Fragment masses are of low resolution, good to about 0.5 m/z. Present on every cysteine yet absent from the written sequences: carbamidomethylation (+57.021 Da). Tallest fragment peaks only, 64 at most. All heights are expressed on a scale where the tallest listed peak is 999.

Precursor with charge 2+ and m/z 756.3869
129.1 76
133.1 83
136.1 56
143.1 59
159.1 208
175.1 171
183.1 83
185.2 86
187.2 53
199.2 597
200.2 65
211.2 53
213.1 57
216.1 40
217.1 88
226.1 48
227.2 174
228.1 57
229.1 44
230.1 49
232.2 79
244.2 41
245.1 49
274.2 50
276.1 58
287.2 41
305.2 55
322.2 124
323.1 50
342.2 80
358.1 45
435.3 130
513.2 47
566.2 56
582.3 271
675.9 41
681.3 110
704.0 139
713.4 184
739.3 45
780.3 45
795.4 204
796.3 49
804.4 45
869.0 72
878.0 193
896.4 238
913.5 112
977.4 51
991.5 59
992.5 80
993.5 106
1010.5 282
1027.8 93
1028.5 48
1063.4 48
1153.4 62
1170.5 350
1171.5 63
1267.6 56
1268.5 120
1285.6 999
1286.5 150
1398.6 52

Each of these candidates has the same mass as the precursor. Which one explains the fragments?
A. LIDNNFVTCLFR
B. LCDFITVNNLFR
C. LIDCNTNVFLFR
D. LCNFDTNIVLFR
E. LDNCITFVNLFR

Chosen: C (LIDCNTNVFLFR). Count of matched b and y ions: 9 for A, 5 for B, 13 for C, 6 for D and 7 for E.

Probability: 99%
Peaks accounted for: y1 (175.1), a2 (199.2), b2 (227.2), y2-17 (305.2), y2 (322.2), b3 (342.2), y3 (435.3), y4 (582.3), y5 (681.3), y6 (795.4), y6+i (796.3), y7 (896.4), b8-17 (913.5), y8-18 (992.5), y8-17 (993.5), y8 (1010.5), y9-17 (1153.4), y9 (1170.5), y9+i (1171.5), y10-18 (1267.6), y10-17 (1268.5), y10 (1285.6), y10+i (1286.5), y11 (1398.6)